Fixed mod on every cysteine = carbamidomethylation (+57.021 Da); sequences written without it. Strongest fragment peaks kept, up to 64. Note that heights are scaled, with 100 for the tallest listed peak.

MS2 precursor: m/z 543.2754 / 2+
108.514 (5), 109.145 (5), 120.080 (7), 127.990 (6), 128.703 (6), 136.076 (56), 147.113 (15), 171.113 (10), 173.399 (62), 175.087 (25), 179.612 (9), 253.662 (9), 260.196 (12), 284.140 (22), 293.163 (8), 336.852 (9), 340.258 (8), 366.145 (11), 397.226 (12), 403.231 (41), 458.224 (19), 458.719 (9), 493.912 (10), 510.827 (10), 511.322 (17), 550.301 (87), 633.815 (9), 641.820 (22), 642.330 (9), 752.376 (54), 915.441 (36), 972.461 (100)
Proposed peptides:
  LGYW(+15.99)FGAQK - 90%
Calculated mass: 1084.5342 Da
Precursor mass error: +1.9 ppm
Cleavages seen: 6 of 8
Taxon: Ferrimicrobium acidiphilum
Order not shown by the fragments: G6-Q8
Ions assigned: {"y1+": 147.113, "y4+": 403.231, "y5+": 550.301, "y6+": 752.376, "y7+": 915.441, "y7++": 458.224, "y8+": 972.461, "b2+": 171.113, "internal YW(+15.99)": 366.145, "imm F": 120.080, "imm Y": 136.076}

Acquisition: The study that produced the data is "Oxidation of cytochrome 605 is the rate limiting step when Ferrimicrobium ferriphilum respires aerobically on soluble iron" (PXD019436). Sample: Ferrimicrobium acidiphilum DSM 19497. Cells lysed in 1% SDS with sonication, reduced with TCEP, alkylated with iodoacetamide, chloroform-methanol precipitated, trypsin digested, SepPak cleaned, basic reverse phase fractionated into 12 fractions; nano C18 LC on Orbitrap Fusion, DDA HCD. Experimental condition: run type: fraction series; strain: DSM 19497; material: cells; fraction: basic reverse phase fraction 02. The digesting enzyme was trypsin. Acquired on Orbitrap Fusion with HCD.